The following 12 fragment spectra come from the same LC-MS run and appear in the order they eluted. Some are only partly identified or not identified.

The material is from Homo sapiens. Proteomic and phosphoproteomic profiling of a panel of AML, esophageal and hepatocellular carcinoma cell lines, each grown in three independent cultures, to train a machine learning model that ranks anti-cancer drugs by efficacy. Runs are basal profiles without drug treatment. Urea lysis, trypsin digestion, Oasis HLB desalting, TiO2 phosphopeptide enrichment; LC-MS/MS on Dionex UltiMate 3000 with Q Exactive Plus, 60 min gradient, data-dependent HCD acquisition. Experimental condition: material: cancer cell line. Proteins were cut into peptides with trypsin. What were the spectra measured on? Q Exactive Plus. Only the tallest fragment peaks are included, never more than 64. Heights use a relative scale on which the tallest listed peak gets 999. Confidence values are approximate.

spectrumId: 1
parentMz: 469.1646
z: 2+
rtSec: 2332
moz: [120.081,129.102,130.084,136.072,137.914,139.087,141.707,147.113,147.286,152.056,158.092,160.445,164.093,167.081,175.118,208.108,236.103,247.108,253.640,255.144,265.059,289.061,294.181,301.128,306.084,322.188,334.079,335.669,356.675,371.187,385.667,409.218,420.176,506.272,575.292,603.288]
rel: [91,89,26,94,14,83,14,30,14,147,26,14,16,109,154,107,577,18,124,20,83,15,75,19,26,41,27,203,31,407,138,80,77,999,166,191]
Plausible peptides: {"S[Phospho]PS[Phospho]PSFR": 0.99}
Modified residues: phosphorylation on S1 and phosphorylation on S3
Bonds covered: 6 of 6
Order taken from the database: none
Fragment matches: y4 506.272, y5-H3PO4 575.292, y1 175.118, y6 2+ 385.667, y4 2+ 253.640, b2-H3PO4 167.081, imm F 120.081, b2 265.059, y3 409.218, parent-H3PO4 2+ 420.176, y2 322.188, b3-H3PO4 334.079, y1-NH3 158.092

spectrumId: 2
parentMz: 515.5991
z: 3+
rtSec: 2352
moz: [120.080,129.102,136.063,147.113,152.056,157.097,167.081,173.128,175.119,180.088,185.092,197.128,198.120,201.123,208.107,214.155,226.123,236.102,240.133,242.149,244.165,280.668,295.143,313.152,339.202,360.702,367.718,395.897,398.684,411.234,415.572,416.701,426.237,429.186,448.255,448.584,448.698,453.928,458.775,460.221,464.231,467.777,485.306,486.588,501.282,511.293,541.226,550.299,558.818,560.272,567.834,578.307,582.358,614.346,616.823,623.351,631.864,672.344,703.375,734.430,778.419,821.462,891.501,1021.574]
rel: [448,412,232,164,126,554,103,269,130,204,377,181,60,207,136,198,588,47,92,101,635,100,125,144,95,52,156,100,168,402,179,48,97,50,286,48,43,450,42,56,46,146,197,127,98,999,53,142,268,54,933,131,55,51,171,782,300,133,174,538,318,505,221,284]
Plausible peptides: {"SPQLSLSPRPAS[Phospho]PK": 0.99}
Modified residues: phosphorylation on S12
Bonds covered: 8 of 13
Order taken from the database: S5-L6, P8-S12
Fragment matches: y10-H3PO4 2+ 511.293, y11-H3PO4 2+ 567.834, y2 244.165, a2 157.097, y7-H3PO4 734.430, y8-H3PO4 821.462, y1-H2O 129.102, y8-H3PO4 2+ 411.234, b2 185.092, y12-H3PO4 2+ 631.864, y10-H3PO4 1021.574, internal-LS-CO 173.128, b11-H2O 2+ 558.818, internal-LS 201.123, internal-QL-CO 214.155, y11 2+ 616.823, y1 147.113, y7-H3PO4 2+ 367.718, y9-H3PO4 2+ 467.777, b3 313.152, y12-NH3 2+ 672.344, y13 3+ 486.588, b3-H2O 295.143, b2-H2O 167.081, internal-QL 242.149, b4 426.237, internal-PQL 339.202, y8 2+ 460.221, y10 2+ 560.272, y7 2+ 416.701

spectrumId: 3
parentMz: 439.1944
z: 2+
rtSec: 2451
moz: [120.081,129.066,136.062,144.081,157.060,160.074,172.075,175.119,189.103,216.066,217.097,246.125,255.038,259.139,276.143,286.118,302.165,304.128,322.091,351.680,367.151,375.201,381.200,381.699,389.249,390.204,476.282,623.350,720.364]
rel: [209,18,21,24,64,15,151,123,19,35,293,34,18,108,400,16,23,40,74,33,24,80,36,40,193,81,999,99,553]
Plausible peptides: {"SS[Phospho]FSITR": 0.60, "S[Phospho]SFSITR": 0.40}
Fragment matches under the best match: y4 476.282, imm F 120.081, y3 389.249, y1 175.119, y2-NH3 259.139, y5 623.350, parent-H3PO4 2+ 390.204, b2-H3PO4 157.060, b3-H3PO4 304.128, b2 255.038

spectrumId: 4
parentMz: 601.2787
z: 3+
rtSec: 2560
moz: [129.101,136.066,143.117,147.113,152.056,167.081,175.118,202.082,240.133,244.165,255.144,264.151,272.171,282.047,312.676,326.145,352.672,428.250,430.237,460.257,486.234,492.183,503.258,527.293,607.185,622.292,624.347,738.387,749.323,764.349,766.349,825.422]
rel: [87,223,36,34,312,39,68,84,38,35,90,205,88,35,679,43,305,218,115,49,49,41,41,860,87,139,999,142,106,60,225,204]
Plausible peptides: {"NS[Phospho]PNNISGISNPPGTPR": 0.98}
Modified residues: phosphorylation on S2
Bonds covered: 9 of 16
Order taken from the database: N1-S2, P3-N5, I6-I9, G14-T15
Fragment matches: y6 624.347, y5 527.293, y6 2+ 312.676, b8-H3PO4 766.349, y5 2+ 264.151, y8 825.422, y7 738.387, b6-H3PO4 622.292, y4 430.237, y2-NH3 255.144, y2 272.171, b5 607.185, internal-SN 202.082, y1 175.118, internal-PNN 326.145, b2 282.047

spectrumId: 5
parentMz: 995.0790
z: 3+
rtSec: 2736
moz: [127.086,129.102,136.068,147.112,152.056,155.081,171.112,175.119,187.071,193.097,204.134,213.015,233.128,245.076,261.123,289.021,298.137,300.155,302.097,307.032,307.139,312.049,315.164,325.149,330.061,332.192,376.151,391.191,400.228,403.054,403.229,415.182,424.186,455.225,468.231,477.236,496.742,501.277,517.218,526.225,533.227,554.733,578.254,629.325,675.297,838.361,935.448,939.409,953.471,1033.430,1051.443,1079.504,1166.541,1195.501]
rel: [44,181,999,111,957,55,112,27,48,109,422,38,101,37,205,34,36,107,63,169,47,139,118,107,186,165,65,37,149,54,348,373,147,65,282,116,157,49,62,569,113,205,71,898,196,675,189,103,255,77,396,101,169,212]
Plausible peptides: {"LGEDPYYTENGGGQGYSSGPGTS[Phospho]PEAQGK": 0.90, "LGEDPYYTENGGGQGYSSGPGT[Phospho]SPEAQGK": 0.10}
Modified residues: phosphorylation on S23
Bonds covered: 14 of 28
Order taken from the database: L1-G2, P5-Y6, E9-S17, P20-S23, P24-E25
Fragment matches under the best match: y6 629.325, b7 838.361, y10 2+ 526.225, y2 204.134, y10 1051.443, b4 415.182, y4 403.229, y10-H3PO4 953.471, y12 1195.501, y11 2+ 554.733, internal-PY 261.123, b6 675.297, y1-H2O 129.102, y3 332.192, internal-PYY 424.186, y6 2+ 315.164, y10-H3PO4 2+ 477.236, b2 171.112, y1 147.112, b3 300.155, b8 939.409, internal-PY-CO 233.128, y10-H2O 1033.430, internal-DPY 376.151, internal-GED 302.097, y10-H2O 2+ 517.218, internal-GP 155.081, internal-GE 187.071, internal-GP-CO 127.086, internal-ED 245.076, internal-PEA 298.137

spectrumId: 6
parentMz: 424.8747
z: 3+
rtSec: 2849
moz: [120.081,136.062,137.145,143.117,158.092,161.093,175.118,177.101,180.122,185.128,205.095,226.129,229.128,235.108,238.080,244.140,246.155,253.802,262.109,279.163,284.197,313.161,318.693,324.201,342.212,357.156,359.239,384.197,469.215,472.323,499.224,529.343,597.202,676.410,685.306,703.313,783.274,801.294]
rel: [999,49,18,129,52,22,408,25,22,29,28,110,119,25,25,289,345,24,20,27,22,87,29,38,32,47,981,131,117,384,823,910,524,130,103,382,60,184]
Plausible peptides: {"RSS[Phospho]ADFGLLAR": 0.75, "RS[Phospho]SADFGLLAR": 0.20}
Fragment matches under the best match: imm F 120.081, y3 359.239, y5 529.343, b5-H3PO4 499.224, b5 597.202, y1 175.118, y4 472.323, b7-H3PO4 703.313, y2 246.155, b2 244.140, b7 801.294, b4-H3PO4 384.197, y6 676.410, y2-NH3 229.128, b2-H2O 226.129, b3-H3PO4 313.161, b7-H2O 783.274, y1-NH3 158.092, y3-NH3 342.212, internal-LA 185.128, internal-FG 205.095, internal-FG-CO 177.101, y3 2+ 180.122, internal-GLL 284.197

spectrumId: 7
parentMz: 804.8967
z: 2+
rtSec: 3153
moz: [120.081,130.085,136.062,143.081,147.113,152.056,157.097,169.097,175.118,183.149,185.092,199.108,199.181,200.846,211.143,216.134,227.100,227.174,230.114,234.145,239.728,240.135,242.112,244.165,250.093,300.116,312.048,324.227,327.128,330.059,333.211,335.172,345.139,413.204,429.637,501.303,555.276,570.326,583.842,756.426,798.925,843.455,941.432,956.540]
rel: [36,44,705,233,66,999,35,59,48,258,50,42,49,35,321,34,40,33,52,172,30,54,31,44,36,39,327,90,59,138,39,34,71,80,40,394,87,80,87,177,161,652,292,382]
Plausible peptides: {"AASDPLLSSVS[Phospho]PAVSK": 0.90, "AASDPLLSS[Phospho]VSPAVSK": 0.05}
Modified residues: phosphorylation on S11
Bonds covered: 9 of 15
Order taken from the database: P5-L6, S8-S11, P12-A13
Fragment matches under the best match: y9-H3PO4 843.455, y5 501.303, y10-H3PO4 956.540, internal-PL 211.143, y9 941.432, internal-PL-CO 183.149, b2 143.081, y8-H3PO4 756.426, y2 234.145, internal-PLL 324.227, b6 555.276, y12-H3PO4 2+ 583.842, internal-SDPL 413.204, y6-H3PO4 570.326, b4 345.139, y1 147.113, b4-H2O 327.128, internal-PA 169.097, b3 230.114, internal-LL-CO 199.181, y1-NH3 130.085, y3 333.211, internal-SDP 300.116, y2-H2O 216.134, internal-LL 227.174

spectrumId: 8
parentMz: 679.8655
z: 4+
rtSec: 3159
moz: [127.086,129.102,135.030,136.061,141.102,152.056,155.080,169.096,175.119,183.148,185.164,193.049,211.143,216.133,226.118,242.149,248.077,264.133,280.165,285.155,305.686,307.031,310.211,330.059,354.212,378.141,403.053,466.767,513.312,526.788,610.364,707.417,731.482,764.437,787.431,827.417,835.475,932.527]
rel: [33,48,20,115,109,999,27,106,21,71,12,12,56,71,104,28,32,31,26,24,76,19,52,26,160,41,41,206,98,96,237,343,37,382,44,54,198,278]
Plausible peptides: {"SKS[Phospho]PPKVPIVIQDDSLPAGPPPQIR": 0.75, "SKSPPKVPIVIQDDS[Phospho]LPAGPPPQIR": 0.10}
Fragment matches under the best match: y7 764.437, y6 707.417, y9 932.527, y5 610.364, y9 2+ 466.767, y8 835.475, y6 2+ 354.212, internal-PA-CO 141.102, internal-PA 169.096, internal-PQ 226.118, y4 513.312, y5 2+ 305.686, b2 216.133, internal-PI-CO 183.148, internal-PI 211.143, b15-H2O 2+ 827.417, internal-VPI 310.211, b15-H3PO4 2+ 787.431, internal-GP-CO 127.086, internal-IQ 242.149, internal-GP 155.080, b3-H3PO4 285.155, y1 175.119

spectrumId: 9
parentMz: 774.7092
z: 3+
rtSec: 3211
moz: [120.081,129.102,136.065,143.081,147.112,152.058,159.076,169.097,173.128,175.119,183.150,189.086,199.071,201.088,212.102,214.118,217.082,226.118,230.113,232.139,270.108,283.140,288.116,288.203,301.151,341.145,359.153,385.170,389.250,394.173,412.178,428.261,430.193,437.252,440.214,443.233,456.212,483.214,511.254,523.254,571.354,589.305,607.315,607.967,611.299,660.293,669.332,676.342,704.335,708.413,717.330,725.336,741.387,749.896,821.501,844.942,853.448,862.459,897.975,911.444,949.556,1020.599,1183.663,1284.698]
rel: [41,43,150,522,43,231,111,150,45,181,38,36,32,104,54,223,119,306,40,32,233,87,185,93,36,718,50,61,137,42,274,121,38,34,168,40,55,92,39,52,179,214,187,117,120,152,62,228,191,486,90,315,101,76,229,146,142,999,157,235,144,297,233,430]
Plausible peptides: {"AAASEAPQDVTYAQLHS[Phospho]LTLR": 0.98}
Modified residues: phosphorylation on S17
Bonds covered: 9 of 20
Order taken from the database: P7-H16, S17-L18
Fragment matches: y15-H3PO4 2+ 862.459, internal-PQD 341.145, b2 143.081, y6-H3PO4 708.413, y11-H3PO4 1284.698, internal-PQ 226.118, y9-H3PO4 1020.599, b5-H2O 412.178, y15 2+ 911.444, internal-ASE-H2O 270.108, y10-H3PO4 1183.663, y7-H3PO4 821.501, b3 214.118, internal-ASE 288.116, y1 175.119, y5-H3PO4 571.354, internal-PQDV 440.214, y16-H3PO4 2+ 897.975, internal-AP 169.097, y8-H3PO4 949.556, y3 389.250, internal-SE 217.082, internal-AS 159.076, internal-EA 201.088, y2 288.203, b6-H2O 483.214, b4-H2O 283.140, y13-H3PO4 2+ 749.896, y5 669.332, internal-SEAP 385.170, internal-AAS-H2O 212.102, internal-AASE 359.153, internal-AAS 230.113, b5 430.193, internal-SE-CO 189.086, b4 301.151, internal-SE-H2O 199.071

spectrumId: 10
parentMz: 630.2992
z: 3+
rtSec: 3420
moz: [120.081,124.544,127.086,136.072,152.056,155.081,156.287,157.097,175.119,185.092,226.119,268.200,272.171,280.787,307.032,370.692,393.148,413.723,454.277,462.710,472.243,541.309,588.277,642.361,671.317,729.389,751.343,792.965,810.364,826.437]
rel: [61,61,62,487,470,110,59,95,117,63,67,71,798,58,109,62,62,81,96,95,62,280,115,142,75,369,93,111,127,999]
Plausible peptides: {"GPASQFYITPSTSLS[Phospho]PR": 0.98}
Modified residues: phosphorylation on S15
Bonds covered: 7 of 16
Order taken from the database: G1-P2, S4-F6, I8-T9, P10-S15
Fragment matches: y8-H3PO4 826.437, y2 272.171, y7-H3PO4 729.389, y5-H3PO4 541.309, y6-H3PO4 642.361, y1 175.119, b6 588.277, b2 155.081, y4-H3PO4 454.277, y8 2+ 462.710, internal-PS-CO 157.097, b7 751.343, y8-H3PO4 2+ 413.723, b3 226.119, internal-PS 185.092, a2 127.086, imm F 120.081

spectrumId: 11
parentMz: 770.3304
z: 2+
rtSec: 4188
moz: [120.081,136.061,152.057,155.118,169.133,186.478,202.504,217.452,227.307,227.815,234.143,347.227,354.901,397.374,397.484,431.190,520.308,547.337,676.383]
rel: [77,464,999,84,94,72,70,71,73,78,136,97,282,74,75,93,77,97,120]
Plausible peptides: {"LS[Phospho]STDS[Phospho]LESLLSK": 0.20, "LSS[Phospho]TDS[Phospho]LESLLSK": 0.15, "LS[Phospho]S[Phospho]TDSLESLLSK": 0.15, "LS[Phospho]ST[Phospho]DSLESLLSK": 0.15}
Fragment matches under the best match: y2 234.143, y6 676.383, y5 547.337, y3 347.227

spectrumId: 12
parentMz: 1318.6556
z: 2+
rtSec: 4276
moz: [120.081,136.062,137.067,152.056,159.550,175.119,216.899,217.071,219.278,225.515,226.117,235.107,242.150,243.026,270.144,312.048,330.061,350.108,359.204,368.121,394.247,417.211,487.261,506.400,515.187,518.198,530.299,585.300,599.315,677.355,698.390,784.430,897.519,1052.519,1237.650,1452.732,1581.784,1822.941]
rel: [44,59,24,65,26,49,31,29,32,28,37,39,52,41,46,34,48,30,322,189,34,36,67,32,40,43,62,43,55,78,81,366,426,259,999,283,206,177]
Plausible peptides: {"S[Phospho]TVFLSVGAIEGSAPGADLPSLQPSR": 0.75, "ST[Phospho]VFLSVGAIEGSAPGADLPSLQPSR": 0.15}
Fragment matches under the best match: y12 1237.650, y8 897.519, y7 784.430, y3 359.204, y15 1452.732, y16 1581.784, b3 368.121, y19 1822.941, y4 487.261, b5-H3PO4 530.299, internal-LQ 242.150, y1 175.119, b3-H3PO4 270.144, imm F 120.081, b4 515.187, internal-QP 226.117, b4-H3PO4 417.211, b3-H2O 350.108